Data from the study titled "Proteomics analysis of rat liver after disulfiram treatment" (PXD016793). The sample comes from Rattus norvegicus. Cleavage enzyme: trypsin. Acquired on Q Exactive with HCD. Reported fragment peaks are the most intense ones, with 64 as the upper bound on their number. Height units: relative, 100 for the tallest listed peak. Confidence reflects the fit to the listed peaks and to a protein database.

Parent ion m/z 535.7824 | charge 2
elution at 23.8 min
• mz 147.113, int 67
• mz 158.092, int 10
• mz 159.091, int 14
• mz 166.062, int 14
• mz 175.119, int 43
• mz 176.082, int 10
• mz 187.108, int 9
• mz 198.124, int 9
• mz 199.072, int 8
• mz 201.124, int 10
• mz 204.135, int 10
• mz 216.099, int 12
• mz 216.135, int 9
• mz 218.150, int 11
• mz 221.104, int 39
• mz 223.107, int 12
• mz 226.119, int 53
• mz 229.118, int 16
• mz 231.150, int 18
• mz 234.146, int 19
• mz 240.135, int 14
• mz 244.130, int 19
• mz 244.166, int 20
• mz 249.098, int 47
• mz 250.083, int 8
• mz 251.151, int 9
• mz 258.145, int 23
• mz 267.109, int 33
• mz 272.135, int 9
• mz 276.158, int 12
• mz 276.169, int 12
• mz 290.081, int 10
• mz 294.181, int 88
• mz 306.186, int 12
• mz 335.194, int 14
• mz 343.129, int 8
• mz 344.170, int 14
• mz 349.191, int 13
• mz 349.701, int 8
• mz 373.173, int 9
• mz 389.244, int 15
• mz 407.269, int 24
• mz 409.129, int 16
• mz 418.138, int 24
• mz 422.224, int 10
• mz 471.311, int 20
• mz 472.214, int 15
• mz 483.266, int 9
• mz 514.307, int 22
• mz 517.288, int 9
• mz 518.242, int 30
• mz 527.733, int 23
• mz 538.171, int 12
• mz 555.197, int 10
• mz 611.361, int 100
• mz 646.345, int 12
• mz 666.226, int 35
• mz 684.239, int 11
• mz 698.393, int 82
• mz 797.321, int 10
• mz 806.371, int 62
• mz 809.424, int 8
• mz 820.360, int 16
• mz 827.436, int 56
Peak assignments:
m/z 147.113: y1 +K
m/z 514.307: y4 +PNR
m/z 611.361: y5 +P
m/z 306.186: y5^2+
m/z 698.393: y6 +S
m/z 349.701: y6^2+
m/z 827.436: y7 +E
m/z 244.130: b3 +GSV
m/z 373.173: b4 +E
m/z 809.424: y7-H2O
m/z 226.119: b3-H2O
m/z 216.135: a3
Candidate sequences: {"GSVESPPNRK": "very strong, 99%"}
Modified residues: none
Elemental formula: C44H75N15O16
Theoretical neutral mass: 1069.5516 Da
Intensity explained: 32%
Backbone bonds with an ion: 5 of 9
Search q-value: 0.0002
Species: Rattus norvegicus
Precursor neutral mass: 1069.550 Da
Stretches of unproven order: G1-V3, P7-R9
Apparently also in the isolation window: EHC(cam)EQLEK (2+, m/z 536.74): b2 267.109, y5 646.345, b5 684.239, b6 797.321, y6 806.371